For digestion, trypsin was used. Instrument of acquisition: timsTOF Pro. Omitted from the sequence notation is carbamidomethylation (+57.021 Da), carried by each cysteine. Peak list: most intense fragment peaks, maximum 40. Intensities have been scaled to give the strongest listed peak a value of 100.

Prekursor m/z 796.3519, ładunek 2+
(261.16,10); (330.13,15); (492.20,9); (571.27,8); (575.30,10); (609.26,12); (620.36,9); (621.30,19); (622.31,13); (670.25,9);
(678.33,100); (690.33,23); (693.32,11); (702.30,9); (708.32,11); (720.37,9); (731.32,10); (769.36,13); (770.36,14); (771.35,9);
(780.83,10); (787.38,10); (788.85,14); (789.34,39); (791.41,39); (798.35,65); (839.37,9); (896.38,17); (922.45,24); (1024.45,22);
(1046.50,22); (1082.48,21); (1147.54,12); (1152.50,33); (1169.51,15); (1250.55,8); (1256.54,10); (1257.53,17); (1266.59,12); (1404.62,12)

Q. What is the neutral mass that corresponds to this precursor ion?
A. It is 1590.689 Da, since (m/z − 1.00728) × 2 gives that value.

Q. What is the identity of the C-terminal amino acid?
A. Lysine, symbol K.

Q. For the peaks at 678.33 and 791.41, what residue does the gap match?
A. The peaks are 113.08 apart, matching leucine or isoleucine (L/I) with residue mass 113.08.

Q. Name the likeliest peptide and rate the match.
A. STFSSCMLGTQMNK (confidence 99%)

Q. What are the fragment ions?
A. 261.16 = y2, 621.30 = y5, 678.33 = y6, 791.41 = y7, 922.45 = y8, 1082.48 = y9, 1169.51 = y10, 1256.54 = y11, 702.30 = y12(2+), 670.25 = b6, 1152.50 = y10-NH3, 693.32 = y12-H2O(2+)

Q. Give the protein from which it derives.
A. Replication protein A subunit (XAT740_LOCUS9366, A0A814BDY3, Adineta ricciae), residues 56 to 69; number of other genes with the same peptide: 7.

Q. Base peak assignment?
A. The peak at m/z 678.33 is y6: the last 6 residues (GTQMNK), charge 1+.

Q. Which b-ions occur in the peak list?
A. b6.

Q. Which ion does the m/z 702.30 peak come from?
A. m/z 702.30 is due to y12(2+), that is, the last 12 residues (FSSCMLGTQMNK), charge 2+.